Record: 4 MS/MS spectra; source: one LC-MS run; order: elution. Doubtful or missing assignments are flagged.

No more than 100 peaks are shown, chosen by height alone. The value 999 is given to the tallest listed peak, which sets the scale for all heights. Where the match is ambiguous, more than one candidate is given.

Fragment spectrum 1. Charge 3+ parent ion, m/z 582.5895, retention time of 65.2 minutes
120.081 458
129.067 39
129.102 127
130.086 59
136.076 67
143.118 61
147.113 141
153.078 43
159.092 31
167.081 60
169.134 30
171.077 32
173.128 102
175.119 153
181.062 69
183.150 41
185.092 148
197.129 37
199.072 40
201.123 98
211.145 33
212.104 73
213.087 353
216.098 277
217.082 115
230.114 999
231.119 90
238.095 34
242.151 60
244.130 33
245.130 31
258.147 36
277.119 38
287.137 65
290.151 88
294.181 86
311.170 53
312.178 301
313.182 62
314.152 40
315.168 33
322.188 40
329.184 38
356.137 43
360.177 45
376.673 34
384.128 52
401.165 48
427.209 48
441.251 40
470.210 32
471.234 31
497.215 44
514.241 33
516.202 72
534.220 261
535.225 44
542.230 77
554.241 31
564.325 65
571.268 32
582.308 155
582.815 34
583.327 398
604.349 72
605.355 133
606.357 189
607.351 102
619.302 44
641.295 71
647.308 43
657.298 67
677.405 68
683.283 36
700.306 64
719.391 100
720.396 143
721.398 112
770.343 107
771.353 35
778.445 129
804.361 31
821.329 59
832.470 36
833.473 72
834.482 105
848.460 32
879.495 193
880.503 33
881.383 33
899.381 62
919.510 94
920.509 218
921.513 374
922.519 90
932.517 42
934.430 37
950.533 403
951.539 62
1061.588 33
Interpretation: [Carbamyl]-HGYIGEFEEVDDHR [weak]
Fragment matches: y1 = 175.119, y2 = 312.178, y3 = 427.209, y4 = 542.230, y5 = 641.295, y6 = 770.343, y7 = 899.381, b2 = 238.095, b4 = 514.241, b5 = 571.268, b6 = 700.306, y6-H2O^2 = 376.673, y7-H2O = 881.383, a1 = 153.078, imm. F = 120.081, imm. Y = 136.076, y2 isotope = 313.182, y6 isotope = 771.353

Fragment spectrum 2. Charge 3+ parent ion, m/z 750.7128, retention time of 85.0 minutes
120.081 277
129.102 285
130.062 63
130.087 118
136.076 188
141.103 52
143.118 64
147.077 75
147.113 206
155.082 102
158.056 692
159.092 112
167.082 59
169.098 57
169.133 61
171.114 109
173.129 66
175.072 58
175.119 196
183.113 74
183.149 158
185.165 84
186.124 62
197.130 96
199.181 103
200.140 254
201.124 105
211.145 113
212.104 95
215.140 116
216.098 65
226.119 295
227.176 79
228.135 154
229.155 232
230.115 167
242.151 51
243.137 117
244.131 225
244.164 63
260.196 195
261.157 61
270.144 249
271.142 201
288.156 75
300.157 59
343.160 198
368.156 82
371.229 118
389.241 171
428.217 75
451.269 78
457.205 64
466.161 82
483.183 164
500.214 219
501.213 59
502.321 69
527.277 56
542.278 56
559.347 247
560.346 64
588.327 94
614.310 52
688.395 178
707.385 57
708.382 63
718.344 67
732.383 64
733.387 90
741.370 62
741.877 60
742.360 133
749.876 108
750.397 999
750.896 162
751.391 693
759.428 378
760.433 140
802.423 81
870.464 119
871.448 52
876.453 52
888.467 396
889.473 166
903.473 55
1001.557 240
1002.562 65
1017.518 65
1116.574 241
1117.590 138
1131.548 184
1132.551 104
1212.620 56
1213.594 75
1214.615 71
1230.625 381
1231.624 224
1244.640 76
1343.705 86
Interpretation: SSLIELM[Oxidation]NTINNTDVHYIR via the M+1 peak [strong]
Fragment matches: y1 = 175.119, y3 = 451.269, y4 = 588.327, y6 = 802.423, y7 = 903.473, y8 = 1017.518, y9 = 1131.548, y10 = 1244.640, b2 = 175.072, b3 = 288.156, y10-NH3^2 = 614.310, b3-H2O = 270.144, b11-H2O = 1214.615, a2 = 147.077, imm. Y = 136.076, y9 isotope = 1132.551

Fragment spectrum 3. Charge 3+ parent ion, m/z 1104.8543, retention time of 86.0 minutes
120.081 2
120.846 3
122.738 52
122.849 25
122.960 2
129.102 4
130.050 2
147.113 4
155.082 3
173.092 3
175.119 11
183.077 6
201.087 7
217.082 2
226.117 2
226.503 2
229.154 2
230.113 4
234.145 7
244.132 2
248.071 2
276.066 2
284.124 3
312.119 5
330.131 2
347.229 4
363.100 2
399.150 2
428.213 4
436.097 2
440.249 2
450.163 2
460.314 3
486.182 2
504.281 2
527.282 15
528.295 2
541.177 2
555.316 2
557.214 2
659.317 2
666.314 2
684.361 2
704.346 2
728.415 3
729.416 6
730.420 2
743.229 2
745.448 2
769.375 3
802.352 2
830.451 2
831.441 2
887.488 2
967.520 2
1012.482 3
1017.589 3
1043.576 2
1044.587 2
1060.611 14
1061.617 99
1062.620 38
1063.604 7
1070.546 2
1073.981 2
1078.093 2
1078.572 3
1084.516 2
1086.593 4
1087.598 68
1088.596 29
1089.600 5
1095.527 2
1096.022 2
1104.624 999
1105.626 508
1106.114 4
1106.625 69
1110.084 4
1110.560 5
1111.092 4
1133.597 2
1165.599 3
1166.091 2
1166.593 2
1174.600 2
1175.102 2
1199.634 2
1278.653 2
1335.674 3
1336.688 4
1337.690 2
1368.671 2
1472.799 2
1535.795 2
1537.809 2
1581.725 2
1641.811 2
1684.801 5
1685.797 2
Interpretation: EAESC[Carbamidomethyl]DC[Carbamidomethyl]LQGFQITHSLGGGTGAGM[Oxidation]GTLLISK via the M+1 peak [moderate]; else EAESC[Carbamidomethyl]DC[Carbamidomethyl]LQ[Deamidated]GFQITHSLGGGTGAGM[Oxidation]GTLLISK [very weak]; else EAESC[Carbamidomethyl]DC[Carbamidomethyl]LQGFQ[Deamidated]ITHSLGGGTGAGM[Oxidation]GTLLISK [very weak]
The extra dalton could be deamidation or an isotope peak.
Fragment matches for the first candidate: y1 = 147.113, y2 = 234.145, y3 = 347.229, y4 = 460.314, y14 = 1278.653, y15 = 1335.674, y17 = 1535.795, y23^2 = 1110.084, b2 = 201.087, b3 = 330.131, y1-H2O = 129.102, y24-NH3^2 = 1165.599, b2-H2O = 183.077, b3-H2O = 312.119, b4-H2O = 399.150, a2 = 173.092, imm. F = 120.081, y24-NH3^2 isotope = 1166.091, y24-NH3^2 2nd isotope = 1166.593, y15 isotope = 1336.688, y15 2nd isotope = 1337.690

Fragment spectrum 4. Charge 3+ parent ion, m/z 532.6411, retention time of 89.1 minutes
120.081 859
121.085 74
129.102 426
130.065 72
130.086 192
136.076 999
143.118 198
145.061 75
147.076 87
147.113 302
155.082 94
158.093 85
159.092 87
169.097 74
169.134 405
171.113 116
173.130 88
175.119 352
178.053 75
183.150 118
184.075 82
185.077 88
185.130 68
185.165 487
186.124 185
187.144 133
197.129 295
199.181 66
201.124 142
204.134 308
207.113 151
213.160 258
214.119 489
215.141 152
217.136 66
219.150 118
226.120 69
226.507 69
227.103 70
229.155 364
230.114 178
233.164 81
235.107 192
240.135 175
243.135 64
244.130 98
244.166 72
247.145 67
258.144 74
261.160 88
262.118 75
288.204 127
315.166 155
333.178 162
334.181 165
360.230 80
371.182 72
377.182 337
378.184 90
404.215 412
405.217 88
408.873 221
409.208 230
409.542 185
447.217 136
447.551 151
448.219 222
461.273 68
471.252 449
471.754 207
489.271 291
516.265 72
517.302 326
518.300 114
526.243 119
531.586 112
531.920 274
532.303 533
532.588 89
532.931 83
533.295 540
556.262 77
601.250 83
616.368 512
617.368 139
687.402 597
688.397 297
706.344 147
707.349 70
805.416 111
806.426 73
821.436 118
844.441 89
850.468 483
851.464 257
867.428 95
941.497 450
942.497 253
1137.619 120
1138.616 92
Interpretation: VIFVPVPSLQGFHR [moderate]
Fragment matches: y1 = 175.119, y4 = 516.265, y7 = 844.441, y8 = 941.497, y8^2 = 471.252, y10 = 1137.619, b2 = 213.160, b3 = 360.230, y1-NH3 = 158.093, a2 = 185.165, imm. F = 120.081, imm. F isotope = 121.085, y8^2 isotope = 471.754, y8 isotope = 942.497, y10 isotope = 1138.616

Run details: Sample: Sporothrix sp. Peptides were produced with trypsin as the protease. Recorded with HCD fragmentation (instrument: Orbitrap Exploris 480).